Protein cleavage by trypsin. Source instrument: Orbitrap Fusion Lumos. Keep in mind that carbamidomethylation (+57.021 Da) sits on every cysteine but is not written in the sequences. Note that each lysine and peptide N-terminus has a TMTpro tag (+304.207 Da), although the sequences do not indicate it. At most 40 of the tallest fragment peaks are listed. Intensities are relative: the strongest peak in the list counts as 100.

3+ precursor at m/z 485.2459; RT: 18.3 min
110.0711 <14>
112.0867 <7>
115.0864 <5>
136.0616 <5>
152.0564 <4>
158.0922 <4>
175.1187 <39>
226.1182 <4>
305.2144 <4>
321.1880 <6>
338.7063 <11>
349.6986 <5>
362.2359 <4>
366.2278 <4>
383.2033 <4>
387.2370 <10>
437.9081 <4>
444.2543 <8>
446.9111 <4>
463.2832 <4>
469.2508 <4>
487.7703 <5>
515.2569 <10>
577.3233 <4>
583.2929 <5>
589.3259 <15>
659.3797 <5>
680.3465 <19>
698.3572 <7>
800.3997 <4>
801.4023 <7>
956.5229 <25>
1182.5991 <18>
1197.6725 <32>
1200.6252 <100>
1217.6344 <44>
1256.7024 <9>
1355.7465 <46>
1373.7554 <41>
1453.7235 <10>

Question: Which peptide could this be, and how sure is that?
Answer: GTGRPNS(ph)PQR
Posterior probability: 99%

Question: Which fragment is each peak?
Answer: 112.0867 = R-NH3 immonium, 158.0922 = y(1)-NH3, 175.1187 = y(1), 305.2144 = intact tag, 338.7063 = b(4)^2+, 362.2359 = b(1), 383.2033 = y(3)-NH3, 387.2370 = b(5)^2+, 444.2543 = b(6)^2+, 463.2832 = b(2), 469.2508 = y(4)-H3PO4, 583.2929 = y(5)-H3PO4, 659.3797 = b(4)-NH3, 680.3465 = y(6)-H3PO4, 956.5229 = b(7)-H3PO4, 1453.7235 = prec

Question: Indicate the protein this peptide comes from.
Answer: CD2 antigen cytoplasmic tail-binding protein 2 (Cd2bp2, Q9CWK3), residues 190 to 199.

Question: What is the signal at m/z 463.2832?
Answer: m/z 463.2832 is due to b(2), that is, the first 2 residues (GT), charge 1+.